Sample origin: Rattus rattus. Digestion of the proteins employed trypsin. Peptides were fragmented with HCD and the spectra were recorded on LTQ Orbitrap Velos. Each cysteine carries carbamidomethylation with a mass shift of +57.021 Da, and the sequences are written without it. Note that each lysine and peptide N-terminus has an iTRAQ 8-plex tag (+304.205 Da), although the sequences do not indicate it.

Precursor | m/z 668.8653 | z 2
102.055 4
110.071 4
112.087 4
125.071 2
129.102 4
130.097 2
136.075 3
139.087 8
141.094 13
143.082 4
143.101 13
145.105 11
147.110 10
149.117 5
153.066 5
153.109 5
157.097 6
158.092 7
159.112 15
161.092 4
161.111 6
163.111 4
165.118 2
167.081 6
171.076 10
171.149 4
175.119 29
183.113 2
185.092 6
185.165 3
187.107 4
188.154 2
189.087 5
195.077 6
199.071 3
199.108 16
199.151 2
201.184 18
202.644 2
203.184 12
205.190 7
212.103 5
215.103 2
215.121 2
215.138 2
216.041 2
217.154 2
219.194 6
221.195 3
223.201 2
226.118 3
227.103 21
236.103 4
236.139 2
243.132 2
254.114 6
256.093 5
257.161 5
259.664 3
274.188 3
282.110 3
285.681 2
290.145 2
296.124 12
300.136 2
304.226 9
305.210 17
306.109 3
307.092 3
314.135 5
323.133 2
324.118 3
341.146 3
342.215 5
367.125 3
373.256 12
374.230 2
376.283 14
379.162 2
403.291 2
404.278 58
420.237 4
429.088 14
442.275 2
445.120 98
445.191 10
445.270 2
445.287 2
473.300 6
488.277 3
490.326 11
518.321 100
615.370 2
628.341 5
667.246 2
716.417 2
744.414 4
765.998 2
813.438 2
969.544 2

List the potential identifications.
VNPESTTSVV, 0.99

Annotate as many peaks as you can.
102.055 -> Imm-E, 217.154 -> y(2)+, 296.124 -> int PES-H2O, 305.210 -> intact tag, 314.135 -> int PES, 323.133 -> int NPE-H2O, 341.146 -> int NPE, 376.283 -> a(1)+, 404.278 -> b(1)+, 490.326 -> a(2)+, 518.321 -> b(2)+, 615.370 -> b(3)+, 716.417 -> a(4)+, 744.414 -> b(4)+, 813.438 -> b(5)-H2O+